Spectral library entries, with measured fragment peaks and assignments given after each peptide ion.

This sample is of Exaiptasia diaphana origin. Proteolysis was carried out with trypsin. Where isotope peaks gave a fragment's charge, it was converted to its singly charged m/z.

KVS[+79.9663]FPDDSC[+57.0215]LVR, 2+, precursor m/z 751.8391
<pre>
110.072;511
112.051;72
120.081;256 immonium F
126.032;382
126.056;481
127.040;307
127.087;230
129.066;66
129.103;1000
136.076;375
138.056;955
143.082;240
144.066;172
145.098;54
147.113;71
155.082;87
158.093;71 y1-NH3
168.066;337
169.098;104
171.077;435
175.120;219 y1
183.078;47
183.149;91
185.093;78
186.076;269
196.290;45
204.087;237
211.145;79 b2-NH3
215.140;116
226.119;49
227.103;56
228.098;49
228.172;200 b2
242.114;48
243.135;48
252.064;183
255.147;48
284.161;47
293.089;96
380.673;44
399.241;44
416.267;112
459.233;68
527.247;44
584.198;47
634.336;232 y5
634.973;49
692.795;50
703.355;88
723.297;53
742.357;49
749.364;123 y6
805.917;90
838.732;53
853.356;57
874.451;111
898.361;48
943.419;58
961.445;933 y8
1019.424;60
1067.616;154
1108.509;253 y9
1177.532;576 y10-H3PO4
1335.677;47
</pre>
Confidence: high

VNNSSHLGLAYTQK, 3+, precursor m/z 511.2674
<pre>
110.072;215 immonium H
120.081;33
129.103;233 y1-H2O
130.086;50 y1-NH3
136.076;236 immonium Y
138.239;26
147.113;140 y1
169.097;202
179.741;26
197.092;30 b2-NH3
214.118;78 b2
229.093;39
230.114;54
240.135;32
242.150;38 GLA internal
257.160;41 y2-H2O
258.145;174 y2-NH3
275.172;31 y2
304.292;47
314.128;28
376.219;172 y3
412.743;31
426.174;34 NSSH internal
444.188;38
457.303;29
474.832;122
492.841;1000
528.786;58
529.821;32
539.283;32 y4
540.220;33
610.319;53 y5
780.424;192 y7
860.395;35
893.506;71 y8
894.441;86
951.650;39
1506.143;32
</pre>
Confidence: high

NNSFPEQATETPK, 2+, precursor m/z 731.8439
<pre>
102.055;11 immonium E
112.051;61
120.081;29 immonium F
129.102;45 y1-H2O
130.050;11
136.062;37
147.113;25 y1
148.061;15
152.057;14
168.066;12
184.072;29
185.055;28
195.040;10
201.098;11 a2
203.067;13
212.067;69 b2-NH3
216.088;12
226.155;11 y2-H2O
227.103;12 PE internal
229.081;11
229.093;194 b2
231.061;24
231.098;13 TE internal
240.134;15
241.082;12
244.166;32 y2
259.093;42
281.088;36
298.115;237 b3-H2O
299.099;37 b3-NH3
316.125;90 b3
345.214;12 y3
355.162;13 PEQ internal
417.189;11
418.172;13
445.184;48 b4-H2O
472.653;10
575.304;34 y5
646.340;12 y6
666.720;32
699.319;25
739.327;24
757.337;36
774.399;12 y7
775.020;15
801.374;10
822.356;11
903.447;12 y8
982.481;10 y9-H2O
983.483;13 y9-H2O M+1
1000.494;1000 y9
1147.563;227 y10
1203.386;23
1212.534;10
1234.593;135 y11
</pre>
Confidence: high

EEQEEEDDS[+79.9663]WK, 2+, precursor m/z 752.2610
<pre>
122.061;91
129.103;100 y1-H2O
130.050;894
147.077;793
148.061;44
150.056;169
168.066;875
180.170;23
195.077;133
196.061;544
213.088;677
214.072;44
226.157;30
241.083;641 b2-H2O
258.109;259
259.093;1000 b2
276.120;429
279.099;27
297.109;188
324.120;101
325.104;407
342.131;445
343.114;28
369.143;24 b3-H2O
370.125;167 b3-NH3
387.152;222 b3
388.135;292 EEE internal
390.127;24
405.162;281
408.140;25
426.152;27
435.153;42
436.136;29
453.163;101
454.146;236
471.174;141
498.184;24 b4-H2O
499.169;148 b4-NH3
516.194;153 b4
517.179;59
519.175;25
534.205;185
564.196;36
565.179;59
582.205;41
583.191;29
592.689;24
593.414;24
600.215;130
628.210;67 b5-NH3
645.240;54 b5
646.224;80
663.248;66
664.236;30
673.558;25
700.963;24
711.248;53
712.239;27 y5-H2O
757.251;41 b6-NH3
774.282;40 b6
792.292;65
1045.099;25
1131.057;23
1337.210;27
</pre>
Confidence: high

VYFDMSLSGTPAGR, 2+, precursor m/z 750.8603
<pre>
110.072;357
114.541;44
120.081;468 immonium F
126.055;213
127.087;79
129.103;380
133.271;45
136.076;1000 immonium Y
138.055;295
144.066;43
147.113;100
159.092;47
159.113;115
164.983;44
167.457;38
171.174;40
171.684;45
174.605;40
175.119;224 y1
183.114;66 SL-H2O internal
184.073;48
185.166;43
187.108;41
187.119;41
195.113;43
201.124;72 SL internal
204.087;73
217.098;42
219.081;69 MS internal
235.144;546 a2
258.111;80
263.103;136 FD internal
263.140;109 b2
283.143;120 YF-CO internal
289.113;42
311.138;49 YF internal
316.096;43
331.460;41
354.139;70
383.203;103 y4-NH3
400.231;325 y4
409.609;43
422.182;62
426.167;125 YFD internal
519.246;48
558.302;187 y6
621.139;68
645.331;687 y7
758.417;262 y8
760.550;59
845.451;541 y9
869.062;50
976.490;378 y10
1091.513;455 y11
1238.583;484 y12
1500.977;49
</pre>
Confidence: high